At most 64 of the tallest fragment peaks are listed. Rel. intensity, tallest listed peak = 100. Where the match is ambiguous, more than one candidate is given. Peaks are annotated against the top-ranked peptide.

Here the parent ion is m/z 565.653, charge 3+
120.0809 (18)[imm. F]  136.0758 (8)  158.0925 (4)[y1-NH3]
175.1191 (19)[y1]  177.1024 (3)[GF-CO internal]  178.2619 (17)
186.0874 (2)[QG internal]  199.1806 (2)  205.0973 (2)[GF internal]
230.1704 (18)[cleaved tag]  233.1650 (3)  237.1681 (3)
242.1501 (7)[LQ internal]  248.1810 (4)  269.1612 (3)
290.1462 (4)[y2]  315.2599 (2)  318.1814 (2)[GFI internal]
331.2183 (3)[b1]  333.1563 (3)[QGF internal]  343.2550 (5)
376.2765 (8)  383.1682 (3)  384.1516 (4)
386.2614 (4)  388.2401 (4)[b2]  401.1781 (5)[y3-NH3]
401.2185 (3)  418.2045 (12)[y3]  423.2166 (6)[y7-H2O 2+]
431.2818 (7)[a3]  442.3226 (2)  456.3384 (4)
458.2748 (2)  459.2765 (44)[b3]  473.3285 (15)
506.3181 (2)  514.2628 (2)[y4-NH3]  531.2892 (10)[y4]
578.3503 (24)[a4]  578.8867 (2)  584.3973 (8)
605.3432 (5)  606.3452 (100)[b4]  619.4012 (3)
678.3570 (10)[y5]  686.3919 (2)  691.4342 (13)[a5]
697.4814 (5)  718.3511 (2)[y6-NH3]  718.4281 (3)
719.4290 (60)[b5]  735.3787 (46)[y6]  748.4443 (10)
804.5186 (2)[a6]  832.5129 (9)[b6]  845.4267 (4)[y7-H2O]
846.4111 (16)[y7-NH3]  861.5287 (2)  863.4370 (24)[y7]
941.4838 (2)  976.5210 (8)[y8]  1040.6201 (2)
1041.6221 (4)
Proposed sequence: (tmt)-TGAFLLQGFIQDR (almost certain, 99%)
Theoretical neutral mass: 1693.9354 Da | Explained intensity: 78% | Bonds covered: 12 of 12 | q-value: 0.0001 | Observed mass: 1693.937 Da | Residues the ladder does not order: none

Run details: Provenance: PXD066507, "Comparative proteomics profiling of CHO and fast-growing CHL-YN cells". The sample was obtained from Cricetulus griseus. The digest was prepared with trypsin. Fragmentation: HCD; instrument: Orbitrap Fusion Lumos.